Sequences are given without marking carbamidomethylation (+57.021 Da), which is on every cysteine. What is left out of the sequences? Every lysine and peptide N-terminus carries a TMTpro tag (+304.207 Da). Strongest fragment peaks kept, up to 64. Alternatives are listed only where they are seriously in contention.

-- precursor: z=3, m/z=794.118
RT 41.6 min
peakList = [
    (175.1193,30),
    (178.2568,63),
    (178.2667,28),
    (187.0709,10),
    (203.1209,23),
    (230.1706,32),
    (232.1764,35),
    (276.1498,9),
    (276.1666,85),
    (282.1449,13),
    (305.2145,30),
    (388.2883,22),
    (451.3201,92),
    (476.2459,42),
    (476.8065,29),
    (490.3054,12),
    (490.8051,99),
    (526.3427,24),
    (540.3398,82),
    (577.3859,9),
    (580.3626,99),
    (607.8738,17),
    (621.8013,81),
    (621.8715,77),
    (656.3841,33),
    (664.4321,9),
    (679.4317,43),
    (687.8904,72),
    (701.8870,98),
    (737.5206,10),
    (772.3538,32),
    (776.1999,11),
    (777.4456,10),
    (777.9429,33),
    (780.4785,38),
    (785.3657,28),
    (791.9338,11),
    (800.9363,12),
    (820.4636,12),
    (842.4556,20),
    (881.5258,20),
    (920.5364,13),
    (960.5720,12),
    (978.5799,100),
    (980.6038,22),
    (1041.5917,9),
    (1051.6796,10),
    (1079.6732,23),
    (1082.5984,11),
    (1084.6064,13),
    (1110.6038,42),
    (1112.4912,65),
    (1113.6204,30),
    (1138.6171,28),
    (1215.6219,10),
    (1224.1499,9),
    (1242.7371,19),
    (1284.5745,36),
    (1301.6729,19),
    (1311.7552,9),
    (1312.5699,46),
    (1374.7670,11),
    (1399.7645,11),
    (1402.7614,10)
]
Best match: KNEVYCPTTVEK (prob. 99%)
Explained intensity: 47%
Order not shown by the fragments: N2-E3
Labelled peaks: {"451.3201": "y1", "580.3626": "y2", "679.4317": "y3", "780.4785": "y4", "881.5258": "y5", "978.5799": "y6", "1138.6171": "y7", "1301.6729": "y8", "737.5206": "b1", "980.6038": "b3", "490.8051": "b3++", "1079.6732": "b4", "540.3398": "b4++", "1242.7371": "b5", "621.8715": "b5++", "1402.7614": "b6", "701.8870": "b6++", "800.9363": "b8++", "960.5720": "y6-H2O", "791.9338": "b8-H2O++", "842.4556": "b9-H2O++", "1051.6796": "a4", "1374.7670": "a6", "305.2145": "intact tag"}

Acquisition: The sample was sourced from Mus musculus. Recorded for this sample: material: heart. The proteins had been digested by trypsin. The mass spectrometer used was Orbitrap Fusion Lumos, with HCD as the fragmentation method.